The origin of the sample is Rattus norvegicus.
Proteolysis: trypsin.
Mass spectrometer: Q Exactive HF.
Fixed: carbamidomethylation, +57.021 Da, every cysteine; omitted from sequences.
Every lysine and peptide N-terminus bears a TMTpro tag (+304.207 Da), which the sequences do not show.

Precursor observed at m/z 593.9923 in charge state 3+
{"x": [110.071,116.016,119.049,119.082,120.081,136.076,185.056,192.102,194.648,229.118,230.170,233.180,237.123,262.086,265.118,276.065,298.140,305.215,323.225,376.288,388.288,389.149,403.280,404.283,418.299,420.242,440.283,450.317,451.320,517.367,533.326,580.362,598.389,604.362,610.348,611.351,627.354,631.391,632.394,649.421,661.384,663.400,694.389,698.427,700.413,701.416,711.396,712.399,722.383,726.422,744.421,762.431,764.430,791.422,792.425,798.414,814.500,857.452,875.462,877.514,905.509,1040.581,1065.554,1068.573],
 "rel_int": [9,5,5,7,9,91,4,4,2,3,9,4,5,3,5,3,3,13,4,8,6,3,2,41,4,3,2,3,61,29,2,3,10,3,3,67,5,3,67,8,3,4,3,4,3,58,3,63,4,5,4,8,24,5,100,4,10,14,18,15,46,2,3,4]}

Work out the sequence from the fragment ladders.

The precursor ion at m/z 593.9923 carries charge 3+, so its neutral mass is 1778.955 Da.

y ions in order from the C-terminus, measured from water plus a proton (19.018):
y1 451.320: +432.302 = K(+304.21)
y2 611.351: +160.031 = C(+57.02)
y3 712.399: +101.048 = T
y4 875.462: +163.063 = Y
From the last y ion to the whole peptide (MH+): 904.50 = an open gap

b fragments, read from the N-terminus, starting with one proton (1.007):
b1 404.283: +403.276 = V with the terminal +304.21
b2 517.367: +113.084 = L/I
b3 632.394: +115.027 = D
b4 792.425: +160.031 = C(+57.02)
b5 905.509: +113.084 = L/I
b6 1068.573: +163.064 = Y
Final b -> MH+ less water: 693.38 = an open gap

Peptide: VIDCLYTCK | calculated mass: 1778.956 Da. The mass differences alone cannot distinguish L from I.

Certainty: confident
Interpreted peaks: 451.32 y1, 611.35 y2, 712.40 y3, 875.46 y4, 404.28 b1, 517.37 b2, 632.39 b3, 792.43 b4, 905.51 b5, 1068.57 b6, 694.39 y3-H2O, 857.45 y4-H2O, 376.29 a1, 764.43 a4, 877.51 a5, 1040.58 a6, 229.12 ID internal, 237.12 YT-CO internal, 262.09 TC internal, 265.12 YT internal, 276.07 DC internal, 389.15 IDC internal, 136.08 immonium Y, 305.22 cleaved tag